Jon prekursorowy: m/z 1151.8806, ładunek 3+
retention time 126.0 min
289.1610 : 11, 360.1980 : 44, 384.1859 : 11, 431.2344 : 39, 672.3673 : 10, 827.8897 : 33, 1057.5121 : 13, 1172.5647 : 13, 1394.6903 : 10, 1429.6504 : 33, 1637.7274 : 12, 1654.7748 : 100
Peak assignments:
289.16: y2 +NR
360.20: y3 +A
431.23: y4 +A
1172.56: y10
1429.65: y13 +GAE
1654.77: y16 +PGA
827.89: y16(2+)
384.19: int PNTA
ID: LSLPNTAWGSPSPEAAGYPGAGAEDEQQQLAANR
P(correct): 0.60
Measured neutral mass: 3452.620 Da

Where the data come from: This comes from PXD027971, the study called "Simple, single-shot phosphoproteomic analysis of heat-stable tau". Species in the dataset: Macaca mulatta and Rattus norvegicus. Conditions of this sample: material: dorsolateral prefrontal cortex; time: 19.5 years of age; age group: aged, low tau phosphorylation; extract: heat-stable fraction, total lysate (unenriched). The proteins had been digested by trypsin. Analysis was carried out on Q Exactive.